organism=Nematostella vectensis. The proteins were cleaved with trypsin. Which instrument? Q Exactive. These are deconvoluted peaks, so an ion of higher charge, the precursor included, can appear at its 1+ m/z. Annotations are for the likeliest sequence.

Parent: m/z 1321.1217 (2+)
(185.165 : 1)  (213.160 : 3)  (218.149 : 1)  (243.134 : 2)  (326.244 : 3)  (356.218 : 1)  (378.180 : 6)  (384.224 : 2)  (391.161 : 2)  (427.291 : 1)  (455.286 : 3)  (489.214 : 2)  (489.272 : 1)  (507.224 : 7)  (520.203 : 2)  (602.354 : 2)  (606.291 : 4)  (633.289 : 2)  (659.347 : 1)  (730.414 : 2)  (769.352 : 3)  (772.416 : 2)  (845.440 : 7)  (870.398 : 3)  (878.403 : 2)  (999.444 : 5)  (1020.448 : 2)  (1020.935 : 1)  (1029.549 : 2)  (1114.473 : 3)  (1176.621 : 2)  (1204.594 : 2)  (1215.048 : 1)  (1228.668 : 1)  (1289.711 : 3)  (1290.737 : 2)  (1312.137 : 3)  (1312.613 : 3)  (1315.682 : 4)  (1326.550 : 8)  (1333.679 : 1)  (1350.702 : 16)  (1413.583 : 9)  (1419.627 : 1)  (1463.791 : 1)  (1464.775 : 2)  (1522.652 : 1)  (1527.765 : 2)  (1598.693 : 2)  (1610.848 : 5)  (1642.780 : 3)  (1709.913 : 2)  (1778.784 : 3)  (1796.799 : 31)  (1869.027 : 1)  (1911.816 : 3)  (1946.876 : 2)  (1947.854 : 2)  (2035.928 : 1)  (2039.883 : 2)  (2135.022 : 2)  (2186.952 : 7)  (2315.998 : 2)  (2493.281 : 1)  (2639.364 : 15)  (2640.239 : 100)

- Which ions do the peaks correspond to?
  a2 185.165, b2 213.160, y2 218.149, internal-LE 243.134, b3 326.244, internal-LLE 356.218, y3 378.180, internal-PTGK 384.224, internal-FGAD 391.161, a4 427.291, b4 455.286, y4-H2O 489.214, y4 507.224, b5 602.354, y5 606.291, b7 730.414, y6 769.352, b8 845.440, y7 870.398, y8 999.444, y19 2+ 1020.448, y9 1114.473, y22 2+ 1215.048, b12 1228.668, precursor-NH3 2+ 1312.613, b13 1315.682, y11 1326.550, y12 1413.583, b15 1527.765, y14 1598.693, b16 1642.780, y16-H2O 1778.784, y16 1796.799, y17 1911.816, b19 2035.928, y19 2039.883, b20 2135.022, y20 2186.952, y21 2315.998

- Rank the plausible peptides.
  VLLEFGADPTGKSPDDETYVEC(cam)AK [99%]

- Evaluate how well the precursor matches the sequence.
  Theoretical m/z = 1321.1205, thus error = +0.9 ppm.

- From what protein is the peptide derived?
  Myotrophin (NEMVEDRAFT_v1g236771, A7RZ60), residues 95 to 118.

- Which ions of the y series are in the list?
  y2, y3, y4, y5, y6, y7, y8, y9, y11, y12, y14, y16, y17, y19, y20, y21 and y22.

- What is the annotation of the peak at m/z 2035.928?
  The ion b19 accounts for m/z 2035.928: the first 19 residues (VLLEFGADPTGKSPDDETY), charge 1+.